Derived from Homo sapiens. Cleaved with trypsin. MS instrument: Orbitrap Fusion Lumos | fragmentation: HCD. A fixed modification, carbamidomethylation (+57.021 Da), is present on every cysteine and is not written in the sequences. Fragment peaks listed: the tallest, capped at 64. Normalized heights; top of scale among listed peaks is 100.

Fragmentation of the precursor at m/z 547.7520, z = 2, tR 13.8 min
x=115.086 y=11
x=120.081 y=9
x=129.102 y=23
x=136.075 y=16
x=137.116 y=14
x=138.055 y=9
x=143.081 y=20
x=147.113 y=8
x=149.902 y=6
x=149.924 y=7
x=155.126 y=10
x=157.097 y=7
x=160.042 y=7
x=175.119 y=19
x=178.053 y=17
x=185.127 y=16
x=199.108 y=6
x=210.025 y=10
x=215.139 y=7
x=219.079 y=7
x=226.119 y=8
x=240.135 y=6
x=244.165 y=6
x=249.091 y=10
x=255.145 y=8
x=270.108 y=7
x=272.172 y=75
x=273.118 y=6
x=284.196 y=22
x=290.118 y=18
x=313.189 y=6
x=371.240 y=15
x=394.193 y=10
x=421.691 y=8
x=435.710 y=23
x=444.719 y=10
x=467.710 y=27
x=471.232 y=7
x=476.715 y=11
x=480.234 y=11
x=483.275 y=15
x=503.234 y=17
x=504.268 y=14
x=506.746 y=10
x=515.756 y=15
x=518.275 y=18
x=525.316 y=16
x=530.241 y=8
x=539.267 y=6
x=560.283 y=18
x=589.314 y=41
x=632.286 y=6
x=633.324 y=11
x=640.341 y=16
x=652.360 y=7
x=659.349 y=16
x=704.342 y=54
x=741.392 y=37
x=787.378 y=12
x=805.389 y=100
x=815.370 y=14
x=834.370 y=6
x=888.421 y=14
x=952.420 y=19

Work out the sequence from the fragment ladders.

The precursor, m/z 547.7520 with charge state 2+, has neutral mass 1093.489 Da.

From a start of water plus a proton (19.018), the y ions read from the C-terminal end:
y1 175.119: +156.101 = R
y2 272.172: +97.053 = P
y3 371.240: +99.068 = V
y4 518.275: +147.035 = M(+15.99)
y5 589.314: +71.039 = A
y6 704.342: +115.028 = D
y7 805.389: +101.047 = T
y8 952.420: +147.031 = M(+15.99)
Interval from the last y ion to the full peptide (MH+): 142.08 = tentatively A + A

Here is the b series, read from the N-terminus and starting from a proton (1.007):
b2 143.081: +142.074 = tentatively A + A
b3 290.118: +147.037 = M(+15.99)

That gives {142.074}M(+15.99)TDAM(+15.99)VPR; these steps do not settle the rest.

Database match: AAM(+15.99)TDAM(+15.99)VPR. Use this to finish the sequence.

AA weighs 142.074, for the gap of 142.074.
Peptide mass: 1093.490 Da (calculated).

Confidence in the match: 99%
Ions assigned: {"115.086": "a2+", "143.081": "b2+", "175.119": "y1+", "219.079": "internal-AM(+15.99)", "226.119": "b3-CH4SO+", "249.091": "internal-M(+15.99)T", "255.145": "y2-NH3+", "272.172": "y2+", "290.118": "b3+", "371.240": "y3+", "394.193": "y7-H2O++", "444.719": "y8-CH4SO++", "467.710": "y8-H2O++", "476.715": "y8++", "503.234": "y9-H2O++", "515.756": "prec-CH4SO++", "518.275": "y4+", "525.316": "y5-CH4SO+", "589.314": "y5+", "640.341": "y6-CH4SO+", "704.342": "y6+", "741.392": "y7-CH4SO+", "787.378": "y7-H2O+", "805.389": "y7+", "888.421": "y8-CH4SO+", "952.420": "y8+"}